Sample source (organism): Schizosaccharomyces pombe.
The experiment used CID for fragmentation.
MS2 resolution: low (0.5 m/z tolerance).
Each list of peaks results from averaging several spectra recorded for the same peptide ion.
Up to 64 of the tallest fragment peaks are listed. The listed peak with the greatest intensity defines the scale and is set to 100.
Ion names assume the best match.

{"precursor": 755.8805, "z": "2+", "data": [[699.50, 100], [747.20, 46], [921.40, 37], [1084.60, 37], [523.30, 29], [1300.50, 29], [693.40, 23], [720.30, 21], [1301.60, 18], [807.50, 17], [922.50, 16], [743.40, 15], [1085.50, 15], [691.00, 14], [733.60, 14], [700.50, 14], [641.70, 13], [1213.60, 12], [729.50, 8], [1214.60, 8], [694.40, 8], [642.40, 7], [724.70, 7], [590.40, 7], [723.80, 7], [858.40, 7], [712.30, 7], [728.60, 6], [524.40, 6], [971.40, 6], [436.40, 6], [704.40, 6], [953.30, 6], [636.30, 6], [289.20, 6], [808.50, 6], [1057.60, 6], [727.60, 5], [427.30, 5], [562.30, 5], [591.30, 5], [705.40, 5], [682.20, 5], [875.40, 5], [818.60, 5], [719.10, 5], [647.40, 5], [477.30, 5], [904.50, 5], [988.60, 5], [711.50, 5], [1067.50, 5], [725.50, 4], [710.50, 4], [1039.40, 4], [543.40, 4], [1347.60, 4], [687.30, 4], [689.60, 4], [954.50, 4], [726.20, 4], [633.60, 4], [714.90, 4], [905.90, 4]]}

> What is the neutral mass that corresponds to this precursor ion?
The m/z less the proton mass (1.00728), all multiplied by 2, is 1509.746 Da.

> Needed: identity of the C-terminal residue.
K, that is, lysine.

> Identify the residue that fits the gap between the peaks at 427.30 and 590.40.
With a residue mass of 163.06, tyrosine (Y) matches the gap of 163.10.

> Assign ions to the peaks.
289.20,y3 +AAK
436.40,y4 +F
523.30,y5 +S
636.30,y6 +I
693.40,y7 +G
807.50,y8 +N
921.40,y9 +N
1084.60,y10 +Y
1213.60,y11 +E
1300.50,y12 +S
699.50,y13²⁺ +P
427.30,b4
590.40,b5 +Y
704.40,b6 +N
875.40,b8 +NG
988.60,b9 +I
904.50,y9-NH3
1067.50,y10-NH3
687.30,b6-NH3
858.40,b8-NH3
971.40,b9-NH3
1057.60,b10-H2O
1347.60,b13-NH3
562.30,a5
747.20,prec-H2O²⁺
524.40,y5 13C
694.40,y7 13C
808.50,y8 13C
922.50,y9 13C
1085.50,y10 13C
1214.60,y11 13C
1301.60,y12 13C

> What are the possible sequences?
1) LPSEYNNGISFAAK - 0.99

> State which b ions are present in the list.
b4, b5, b6, b8 and b9.

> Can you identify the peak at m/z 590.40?
The identity of the m/z 590.40 peak is b5: the first 5 residues (LPSEY), charge 1+.

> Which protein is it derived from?
Small ribosomal subunit protein mS47 (snr1, O74802), residues 400 to 413.